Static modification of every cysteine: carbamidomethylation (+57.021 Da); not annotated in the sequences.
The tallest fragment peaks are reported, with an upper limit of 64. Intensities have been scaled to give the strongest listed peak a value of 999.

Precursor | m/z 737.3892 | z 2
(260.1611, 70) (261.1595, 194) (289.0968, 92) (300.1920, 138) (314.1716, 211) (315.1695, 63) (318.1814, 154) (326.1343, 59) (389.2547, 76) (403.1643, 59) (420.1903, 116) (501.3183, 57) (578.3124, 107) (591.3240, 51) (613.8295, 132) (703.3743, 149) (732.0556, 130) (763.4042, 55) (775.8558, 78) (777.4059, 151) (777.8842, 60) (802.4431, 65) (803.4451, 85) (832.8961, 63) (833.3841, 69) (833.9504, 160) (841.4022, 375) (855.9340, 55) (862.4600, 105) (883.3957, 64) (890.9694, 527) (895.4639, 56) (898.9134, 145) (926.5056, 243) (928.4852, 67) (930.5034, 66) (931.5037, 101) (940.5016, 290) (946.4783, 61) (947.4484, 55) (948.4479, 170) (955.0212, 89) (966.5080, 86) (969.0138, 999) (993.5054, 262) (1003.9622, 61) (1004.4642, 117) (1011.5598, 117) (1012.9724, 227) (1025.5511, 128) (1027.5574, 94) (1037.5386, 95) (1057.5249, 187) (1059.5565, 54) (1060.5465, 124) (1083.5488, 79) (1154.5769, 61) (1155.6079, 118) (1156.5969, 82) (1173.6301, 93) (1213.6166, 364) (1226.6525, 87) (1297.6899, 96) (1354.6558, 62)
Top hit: FLGVEDRPIQAASA - 99%
Elemental formula: C65H104N18O21; Precursor error: +1.0 ppm; Explained intensity: 19%; Bonds covered: 8 of 13; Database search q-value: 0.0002; Protein: UDP-N-acetylglucosamine 2-epimerase (MXAN_1101, Q1DDB2); Position in protein: 363-376; Measured neutral mass: 1472.764 Da
Identified fragments: y12+ (1213.6166), b2+ (261.1595), y10+ (1057.5249), b3+ (318.1814), b11++ (613.8295), b10+ (1155.6079), b10++ (578.3124), b12+ (1297.6899), b9+ (1027.5574), b11+ (1226.6525), y11+ (1156.5969), y9+ (928.4852)

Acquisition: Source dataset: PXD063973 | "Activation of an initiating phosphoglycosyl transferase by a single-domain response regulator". The specimen is from Myxococcus xanthus DK 1622. Sample details: strain: DK1622 background; material: cells. Protease for the digest: trypsin. These are HCD spectra acquired on Orbitrap Exploris 480.